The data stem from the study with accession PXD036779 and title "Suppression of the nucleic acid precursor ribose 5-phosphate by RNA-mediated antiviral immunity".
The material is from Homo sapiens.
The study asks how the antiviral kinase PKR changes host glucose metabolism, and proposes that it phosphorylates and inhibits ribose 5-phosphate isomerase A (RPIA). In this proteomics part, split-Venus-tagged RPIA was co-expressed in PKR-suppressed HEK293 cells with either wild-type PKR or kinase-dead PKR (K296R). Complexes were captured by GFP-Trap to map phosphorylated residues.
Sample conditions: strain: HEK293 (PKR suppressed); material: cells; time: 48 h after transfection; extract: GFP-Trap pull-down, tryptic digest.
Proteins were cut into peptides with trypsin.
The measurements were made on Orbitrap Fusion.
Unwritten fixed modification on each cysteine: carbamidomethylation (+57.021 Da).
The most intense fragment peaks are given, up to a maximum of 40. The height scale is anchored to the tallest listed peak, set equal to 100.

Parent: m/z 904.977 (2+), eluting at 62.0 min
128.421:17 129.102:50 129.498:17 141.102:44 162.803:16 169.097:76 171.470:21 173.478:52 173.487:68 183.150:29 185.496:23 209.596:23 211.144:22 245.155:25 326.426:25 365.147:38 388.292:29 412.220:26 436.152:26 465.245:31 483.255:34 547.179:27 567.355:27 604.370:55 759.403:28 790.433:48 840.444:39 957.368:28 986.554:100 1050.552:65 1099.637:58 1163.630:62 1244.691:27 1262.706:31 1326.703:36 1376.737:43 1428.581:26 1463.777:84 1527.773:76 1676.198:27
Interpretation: APISNYIM[Oxidation]LADTDKIK
Match confidence: very strong, 99%
PTMs: oxidation on M8; Monoisotopic mass: 1807.9390 Da; Intensity explained: 64%; Backbone bonds with an ion: 8 of 15; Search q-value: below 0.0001; Protein match: Endoribonuclease Dicer (DICER1, Q9UPY3)
Ion assignments: y(3) (388.292); y(5) (604.370); y(7) (790.433); y(9) (1050.552); y(10) (1163.630); y(11) (1326.703); y(13) (1527.773); b(2) (169.097); b(5) (483.255); b(7) (759.403); y(1)-H2O (129.102); y(9)-CH4SO (986.554); y(10)-CH4SO (1099.637); y(11)-CH4SO (1262.706); y(12)-CH4SO (1376.737); y(13)-CH4SO (1463.777); b(5)-H2O (465.245); a(2) (141.102); int. SNY (365.147); int. PISN (412.220)